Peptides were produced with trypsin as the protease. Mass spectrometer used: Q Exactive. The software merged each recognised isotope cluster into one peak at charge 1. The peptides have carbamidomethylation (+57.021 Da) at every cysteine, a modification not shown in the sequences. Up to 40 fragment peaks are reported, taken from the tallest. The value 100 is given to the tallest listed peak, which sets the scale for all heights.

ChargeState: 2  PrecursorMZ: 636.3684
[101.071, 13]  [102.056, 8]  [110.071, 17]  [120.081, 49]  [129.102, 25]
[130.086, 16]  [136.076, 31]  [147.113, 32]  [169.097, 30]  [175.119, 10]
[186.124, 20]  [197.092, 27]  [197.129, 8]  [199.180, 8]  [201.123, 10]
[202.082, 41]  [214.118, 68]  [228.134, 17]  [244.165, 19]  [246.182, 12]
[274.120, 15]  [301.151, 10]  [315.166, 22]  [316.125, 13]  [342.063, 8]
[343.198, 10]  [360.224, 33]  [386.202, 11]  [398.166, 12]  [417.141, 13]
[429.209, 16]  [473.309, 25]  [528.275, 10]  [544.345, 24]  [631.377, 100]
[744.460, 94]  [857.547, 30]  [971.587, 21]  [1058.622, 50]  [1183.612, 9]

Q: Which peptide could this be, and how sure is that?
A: VNSNLLSALNVK
Conf.: very high
Lower-ranked matches: none in contention

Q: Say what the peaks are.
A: 129.102 is y1-18; 130.086 is y1-17; 147.113 is y1; 186.124 is a2; 197.092 is b2-17; 201.123 is internal-LS; 202.082 is internal-NS; 214.118 is b2; 228.134 is internal-NL; 246.182 is y2; 301.151 is b3; 315.166 is internal-SNL; 316.125 is internal-NSN; 343.198 is y3-17; 360.224 is y3; 386.202 is internal-SALN; 398.166 is b4-17; 429.209 is internal-NSNL; 473.309 is y4; 528.275 is b5; 544.345 is y5; 631.377 is y6; 744.460 is y7; 857.547 is y8; 971.587 is y9; 1058.622 is y10

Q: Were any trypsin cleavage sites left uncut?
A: No.

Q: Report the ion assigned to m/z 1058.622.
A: Ion y10 is the peak at m/z 1058.622: the last 10 residues (SNLLSALNVK), charge 1+.

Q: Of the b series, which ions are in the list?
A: b2, b3 and b5.